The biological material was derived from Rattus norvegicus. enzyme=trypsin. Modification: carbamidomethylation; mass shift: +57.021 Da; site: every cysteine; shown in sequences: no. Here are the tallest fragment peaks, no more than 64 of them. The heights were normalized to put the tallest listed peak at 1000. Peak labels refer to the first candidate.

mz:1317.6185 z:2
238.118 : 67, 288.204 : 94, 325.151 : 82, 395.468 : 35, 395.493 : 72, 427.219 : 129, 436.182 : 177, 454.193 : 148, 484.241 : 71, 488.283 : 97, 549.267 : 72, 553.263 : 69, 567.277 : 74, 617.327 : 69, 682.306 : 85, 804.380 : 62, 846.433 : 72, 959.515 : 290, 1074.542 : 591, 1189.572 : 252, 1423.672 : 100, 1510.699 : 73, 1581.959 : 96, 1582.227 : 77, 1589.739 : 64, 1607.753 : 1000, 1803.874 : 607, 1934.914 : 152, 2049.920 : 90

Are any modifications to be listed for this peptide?
Yes, the peptide bears deamidation on N15.

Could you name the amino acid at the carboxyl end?
Residue: arginine (R).

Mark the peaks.
y2+ 288.204, PTLD internal 427.219, b5-H2O+ 454.193, y4+ 488.283, b6-H2O+ 567.277, y5+ 617.327, b7-H2O+ 682.306, y14++ 804.380, y7+ 846.433, y8+ 959.515, y9+ 1074.542, y10+ 1189.572, y12+ 1423.672, y13+ 1510.699, y14-H2O+ 1589.739, y14+ 1607.753, y16+ 1803.874, y17+ 1934.914

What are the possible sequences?
ESGPTLDMPVPSSFN(deam)DITQEAELR
P(correct): 99%
Close rivals: n/a

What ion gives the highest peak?
Assignment for m/z 1607.753: y14+, i.e. the last 14 residues (PSSFNDITQEAELR), charge 1+.

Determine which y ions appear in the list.
y2, y4, y5, y7, y8, y9, y10, y12, y13, y14, y16 and y17.